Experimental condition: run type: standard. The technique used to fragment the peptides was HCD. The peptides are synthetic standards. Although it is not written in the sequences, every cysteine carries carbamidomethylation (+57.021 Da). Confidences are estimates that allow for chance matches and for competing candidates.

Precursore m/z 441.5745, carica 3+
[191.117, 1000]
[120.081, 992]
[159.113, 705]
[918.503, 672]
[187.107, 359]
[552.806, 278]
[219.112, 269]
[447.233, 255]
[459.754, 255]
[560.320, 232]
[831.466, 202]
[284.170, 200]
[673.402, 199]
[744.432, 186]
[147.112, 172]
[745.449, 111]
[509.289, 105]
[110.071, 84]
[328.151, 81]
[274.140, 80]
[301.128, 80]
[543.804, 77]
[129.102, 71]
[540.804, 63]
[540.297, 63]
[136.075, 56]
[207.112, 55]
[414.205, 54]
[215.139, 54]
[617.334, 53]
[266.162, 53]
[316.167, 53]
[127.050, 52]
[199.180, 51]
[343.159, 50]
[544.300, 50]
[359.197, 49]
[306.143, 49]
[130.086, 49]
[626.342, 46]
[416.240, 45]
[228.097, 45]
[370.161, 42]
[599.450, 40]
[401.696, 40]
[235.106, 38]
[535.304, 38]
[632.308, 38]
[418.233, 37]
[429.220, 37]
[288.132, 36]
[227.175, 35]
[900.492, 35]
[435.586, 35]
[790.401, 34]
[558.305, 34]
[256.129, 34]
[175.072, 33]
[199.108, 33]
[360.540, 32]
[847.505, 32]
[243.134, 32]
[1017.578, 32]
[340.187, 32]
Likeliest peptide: AFSVSSALIYHK (0.99)
Modifications: none | Precursor mass error: -1.0 ppm | Bond coverage: 11 of 11
What each peak is: 191.117: a2, 120.081: imm F, 159.113: int(SV-CO), 918.503: y8, 187.107: int(SV), 552.806: y10++, 219.112: b2, 447.233: y3, 459.754: y8++, 560.320: y4, 831.466: y7, 284.170: y2, 673.402: y5, 744.432: y6, 147.112: y1, 509.289: y9++, 110.071: imm H, 274.140: int(SVS), 301.128: int(YH), 543.804: y10-H2O++, 129.102: y1-H2O, 136.075: imm Y, 207.112: int(FS-CO), 617.334: y11-H2O++, 266.162: y2-H2O, 199.180: int(LI-CO), 544.300: y10-NH3++, 306.143: b3, 130.086: y1-NH3, 626.342: y11++, 416.240: y7++, 235.106: int(FS), 632.308: b7-H2O, 429.220: y3-H2O, 288.132: b3-H2O, 227.175: int(LI), 900.492: y8-H2O, 256.129: int(SVS-H2O), 175.072: int(SS), 1017.578: y9